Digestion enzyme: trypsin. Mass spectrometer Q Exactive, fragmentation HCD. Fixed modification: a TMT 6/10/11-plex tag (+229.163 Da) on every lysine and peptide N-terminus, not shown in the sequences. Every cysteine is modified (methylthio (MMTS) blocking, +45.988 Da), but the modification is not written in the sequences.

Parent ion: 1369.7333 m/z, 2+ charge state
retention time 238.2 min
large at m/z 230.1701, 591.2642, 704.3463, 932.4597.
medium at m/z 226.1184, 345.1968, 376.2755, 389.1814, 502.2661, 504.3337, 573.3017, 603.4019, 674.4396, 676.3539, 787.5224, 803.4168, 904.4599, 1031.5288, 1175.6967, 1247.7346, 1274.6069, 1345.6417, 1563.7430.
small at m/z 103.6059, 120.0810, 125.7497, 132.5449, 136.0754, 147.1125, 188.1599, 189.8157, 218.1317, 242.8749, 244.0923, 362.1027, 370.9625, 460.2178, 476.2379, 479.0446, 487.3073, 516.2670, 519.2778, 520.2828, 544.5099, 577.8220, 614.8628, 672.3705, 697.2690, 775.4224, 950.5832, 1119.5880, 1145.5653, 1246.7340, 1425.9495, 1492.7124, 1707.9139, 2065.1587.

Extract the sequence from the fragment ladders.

The precursor ion (m/z 1369.7333, charge 2+) has a neutral mass of 2737.452 Da.

y series, read from the C-terminus, starting from water plus a proton (19.018):
y1 376.2755: +357.2577 = K(+229.16)
y2 504.3337: +128.0582 = Q
y3 603.4019: +99.0682 = V
y4 674.4396: +71.0377 = A
y5 787.5224: +113.0828 = L/I
y6 950.5832: +163.0608 = Y
y8 1175.6967: +225.1135 = maybe P + Q; order not shown
y9 1246.7340: +71.0373 = A
y ion 1707.9139: +461.1799 = a gap (residues unknown)
What remains between the final y ion and the whole peptide (MH+)? 1030.55 = a gap (residues unknown)

The b series is read from the N-terminus and starts from a proton (1.007):
b1 345.1968: +344.1895 = D with the terminal +229.16
b2 476.2379: +131.0411 = M
b3 591.2642: +115.0263 = D
b4 704.3463: +113.0821 = L/I
b5 803.4168: +99.0705 = V
b6 932.4597: +129.0429 = E
b7 1031.5288: +99.0691 = V
b8 1145.5653: +114.0365 = N
b9 1274.6069: +129.0416 = E
b10 1345.6417: +71.0348 = A
b11 1492.7124: +147.0707 = F
b12 1563.7430: +71.0306 = A

That gives DMDLVEVNEAFA(225.1135 Da)YLAVQK; these steps do not settle the rest. Leu and Ile weigh the same, so both are written L.

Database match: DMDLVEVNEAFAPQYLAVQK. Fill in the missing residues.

- PQ: calculated 225.111, observed 225.1135
Peptide mass: 2737.440 Da (calculated).

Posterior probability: 99%
Fragment assignments: 376.2755 y1; 504.3337 y2; 603.4019 y3; 674.4396 y4; 787.5224 y5; 950.5832 y6; 1175.6967 y8; 1246.7340 y9; 1707.9139 y13; 345.1968 b1; 476.2379 b2; 591.2642 b3; 704.3463 b4; 803.4168 b5; 932.4597 b6; 1031.5288 b7; 1145.5653 b8; 1274.6069 b9; 1345.6417 b10; 1492.7124 b11; 1563.7430 b12; 487.3073 y2-NH3; 676.3539 a4; 775.4224 a5; 904.4599 a6; 226.1184 int. PQ; 244.0923 int. NE; 389.1814 int. PQY; 460.2178 int. APQY; 502.2661 int. PQYL; 573.3017 int. PQYLA; 672.3705 int. PQYLAV; 120.0810 F immonium; 136.0754 Y immonium; 230.1701 intact tag